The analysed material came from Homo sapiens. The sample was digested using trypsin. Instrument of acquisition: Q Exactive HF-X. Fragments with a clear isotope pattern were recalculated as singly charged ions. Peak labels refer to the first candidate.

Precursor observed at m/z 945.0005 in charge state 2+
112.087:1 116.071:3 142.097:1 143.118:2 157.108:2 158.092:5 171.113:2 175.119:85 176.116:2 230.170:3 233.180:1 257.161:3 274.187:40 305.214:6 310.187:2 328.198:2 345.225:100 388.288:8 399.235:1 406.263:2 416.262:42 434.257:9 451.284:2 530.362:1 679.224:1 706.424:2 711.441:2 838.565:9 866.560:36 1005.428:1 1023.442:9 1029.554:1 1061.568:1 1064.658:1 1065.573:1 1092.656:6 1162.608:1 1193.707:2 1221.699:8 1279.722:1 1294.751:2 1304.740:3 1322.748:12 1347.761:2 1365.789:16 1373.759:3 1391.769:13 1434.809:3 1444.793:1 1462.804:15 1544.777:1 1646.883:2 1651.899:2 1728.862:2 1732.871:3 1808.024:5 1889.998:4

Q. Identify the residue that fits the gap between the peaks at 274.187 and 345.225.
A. The distance between the peaks is 71.038, which fits the residue mass of alanine (A), 71.037.

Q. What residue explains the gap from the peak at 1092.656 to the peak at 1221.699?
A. The gap is 129.043, which matches glutamate (E), residue mass 129.043.

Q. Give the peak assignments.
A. {"y1 +R": 175.119, "y2 +V": 274.187, "y3 +A": 345.225, "y4 +A": 416.262, "y9": 1023.442, "b1 +(+304.21)-E": 434.257, "b2 +K(+304.21)": 866.560, "b4 +PE": 1092.656, "b5 +E": 1221.699, "b6 +T": 1322.748, "b8 +C(+47.98)A": 1544.777, "y1-H2O": 157.108, "y1-NH3": 158.092, "y2-NH3": 257.161, "y3-NH3": 328.198, "y4-NH3": 399.235, "y9-H2O": 1005.428, "b6-H2O": 1304.740, "a1": 406.263, "a2": 838.565, "a4": 1064.658, "a5": 1193.707, "a6": 1294.751, "internal AV-CO": 143.118, "internal AV": 171.113, "internal K(+304.21)P": 530.362, "internal PEETC(+47.98)A": 679.224, "R-NH3 immonium": 112.087, "intact tag": 305.214}

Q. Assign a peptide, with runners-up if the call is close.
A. (+304.21)-EK(+304.21)PEETC(+47.98)AAVR 90%

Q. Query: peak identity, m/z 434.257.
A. That's b1 at m/z 434.257, in other words the first residue (E), charge 1+.